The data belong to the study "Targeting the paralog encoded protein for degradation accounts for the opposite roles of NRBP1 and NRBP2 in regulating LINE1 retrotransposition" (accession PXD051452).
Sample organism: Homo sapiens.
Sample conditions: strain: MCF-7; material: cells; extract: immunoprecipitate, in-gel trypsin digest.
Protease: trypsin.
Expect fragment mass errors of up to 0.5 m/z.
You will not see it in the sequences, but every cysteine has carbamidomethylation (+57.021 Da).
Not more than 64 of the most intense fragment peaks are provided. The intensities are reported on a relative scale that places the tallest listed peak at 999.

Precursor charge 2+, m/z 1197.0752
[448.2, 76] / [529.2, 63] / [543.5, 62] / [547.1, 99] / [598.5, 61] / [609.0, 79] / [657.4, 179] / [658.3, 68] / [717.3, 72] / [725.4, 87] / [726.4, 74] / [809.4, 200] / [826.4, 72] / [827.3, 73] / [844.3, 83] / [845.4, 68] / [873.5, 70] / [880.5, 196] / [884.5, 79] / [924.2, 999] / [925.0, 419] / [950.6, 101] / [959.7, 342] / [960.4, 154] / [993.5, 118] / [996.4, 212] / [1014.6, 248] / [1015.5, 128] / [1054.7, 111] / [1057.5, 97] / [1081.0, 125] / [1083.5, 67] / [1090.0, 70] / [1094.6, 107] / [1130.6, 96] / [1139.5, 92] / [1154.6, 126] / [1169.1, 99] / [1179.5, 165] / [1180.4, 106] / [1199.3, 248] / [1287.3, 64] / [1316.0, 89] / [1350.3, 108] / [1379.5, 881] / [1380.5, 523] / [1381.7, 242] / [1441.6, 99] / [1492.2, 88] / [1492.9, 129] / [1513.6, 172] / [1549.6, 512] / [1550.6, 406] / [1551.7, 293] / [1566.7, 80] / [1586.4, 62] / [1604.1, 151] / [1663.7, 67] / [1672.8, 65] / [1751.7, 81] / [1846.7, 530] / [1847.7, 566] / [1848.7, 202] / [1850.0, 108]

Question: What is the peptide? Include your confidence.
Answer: DVAW(+3.99)APSIGLPTSTIASCSQDGR
Posterior probability: 0.90

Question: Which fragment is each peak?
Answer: a4+ 448.2, b5-H2O+ 529.2, b5+ 547.1, y7+ 809.4, b8-H2O+ 826.4, b8+ 844.3, a9+ 873.5, y8+ 880.5, y18++ 924.2, y19-H2O++ 950.6, y19++ 959.7, y9+ 993.5, b10-H2O+ 996.4, b10+ 1014.6, b10+ iso1 1015.5, y20++ 1054.7, a11+ 1083.5, y21++ 1090.0, y10+ 1094.6, y22-H2O++ 1130.6, y22++ 1139.5, y13+ 1379.5, y13+ iso1 1380.5, y14+ 1492.9, b15+ 1513.6, y15+ 1549.6, y15+ iso1 1550.6, b16-H2O+ 1566.7, y18+ 1846.7, y18+ iso1 1847.7

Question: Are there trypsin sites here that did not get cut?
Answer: It has none.

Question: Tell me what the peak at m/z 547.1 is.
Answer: What appears at m/z 547.1 is b5+, namely the first 5 residues (DVAWA), charge 1+.